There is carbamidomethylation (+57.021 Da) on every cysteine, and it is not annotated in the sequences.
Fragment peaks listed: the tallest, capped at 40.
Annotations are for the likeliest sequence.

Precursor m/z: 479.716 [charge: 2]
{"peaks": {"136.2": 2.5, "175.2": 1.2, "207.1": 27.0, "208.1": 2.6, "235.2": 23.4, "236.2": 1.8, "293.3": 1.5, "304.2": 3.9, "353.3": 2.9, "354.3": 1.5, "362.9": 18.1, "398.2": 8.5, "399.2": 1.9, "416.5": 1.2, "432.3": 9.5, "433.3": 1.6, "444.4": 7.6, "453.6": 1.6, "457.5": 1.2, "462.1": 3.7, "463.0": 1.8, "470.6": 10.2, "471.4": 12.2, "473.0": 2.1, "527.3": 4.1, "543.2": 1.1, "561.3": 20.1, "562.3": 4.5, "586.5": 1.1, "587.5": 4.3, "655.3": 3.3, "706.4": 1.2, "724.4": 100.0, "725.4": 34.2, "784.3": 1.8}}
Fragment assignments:
175.2 → y1 +R
304.2 → y2 +E
432.3 → y3 +Q
561.3 → y4 +E
724.4 → y5 +Y
362.9 → y5^2
444.4 → y6^2 +Y
235.2 → b2 +AY
398.2 → b3 +Y
527.3 → b4 +E
655.3 → b5 +Q
784.3 → b6 +E
207.1 → a2
470.6 → parent-H2O^2
136.2 → imm(Y)
399.2 → b3 isotope
433.3 → y3 isotope
562.3 → y4 isotope
725.4 → y5 isotope
Peptide call: AYYEQER [0.99]
PTMs: none; Formula: C42H59N11O15; Calculated mass: 957.4192 Da; Explained intensity: 87%

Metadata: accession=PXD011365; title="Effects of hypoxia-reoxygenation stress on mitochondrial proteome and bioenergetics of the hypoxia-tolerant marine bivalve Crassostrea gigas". Organism of origin: Magallana gigas. Gill mitochondria isolated; total proteins separated by 1D PAGE and in-gel trypsin digested (LTQ Orbitrap Classic), or phosphoproteins enriched with Pro-Q Diamond, short 1D PAGE cleanup, in-gel digestion, StageTips; C18 nanoLC, data-dependent CID MS/MS on LTQ Orbitrap Velos. Conditions of this sample: material: gill mitochondria; extract: phosphoprotein-enriched mitochondrial proteins. Digestion: trypsin. The fragment scans are low resolution (about ±0.5 m/z).